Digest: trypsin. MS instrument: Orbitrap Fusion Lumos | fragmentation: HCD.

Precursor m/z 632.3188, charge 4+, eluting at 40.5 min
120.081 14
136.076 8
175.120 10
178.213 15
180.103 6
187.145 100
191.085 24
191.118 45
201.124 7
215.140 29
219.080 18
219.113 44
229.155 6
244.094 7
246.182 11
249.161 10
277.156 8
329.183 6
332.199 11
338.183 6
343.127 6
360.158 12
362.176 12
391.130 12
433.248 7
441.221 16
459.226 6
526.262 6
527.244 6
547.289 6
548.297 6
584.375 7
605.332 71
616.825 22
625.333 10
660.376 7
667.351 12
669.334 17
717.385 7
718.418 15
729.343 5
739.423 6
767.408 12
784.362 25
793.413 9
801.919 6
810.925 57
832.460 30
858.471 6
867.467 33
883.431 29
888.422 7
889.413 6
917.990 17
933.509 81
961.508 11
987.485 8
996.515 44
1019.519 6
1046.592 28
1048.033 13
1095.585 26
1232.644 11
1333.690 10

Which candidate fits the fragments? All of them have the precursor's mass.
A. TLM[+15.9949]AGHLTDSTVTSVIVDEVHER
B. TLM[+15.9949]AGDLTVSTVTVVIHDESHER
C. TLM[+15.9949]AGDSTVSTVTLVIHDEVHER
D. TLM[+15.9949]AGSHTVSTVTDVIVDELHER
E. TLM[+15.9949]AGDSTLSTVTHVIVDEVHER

(E)
Per candidate, the matched b and y ions number 10 for A, 5 for B, 9 for C, 4 for D and 19 for E.

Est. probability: 0.99
What each peak is:
175.120,y1
441.221,y3
669.334,y5
784.362,y6
883.431,y7
996.515,y8
1095.585,y9
548.297,y9^2
1232.644,y10
616.825,y10^2
1333.690,y11
667.351,y11^2
767.408,y13^2
810.925,y14^2
867.467,y15^2
917.990,y16^2
961.508,y17^2
215.140,b2
362.176,b3
801.919,y14-18^2
729.343,b8-64
888.422,b9-18
187.145,a2
191.085,internal M[+15.9949]A-28
201.124,internal LS
219.080,internal M[+15.9949]A
244.094,internal AGD
338.183,internal VTH
391.130,internal M[+15.9949]AGD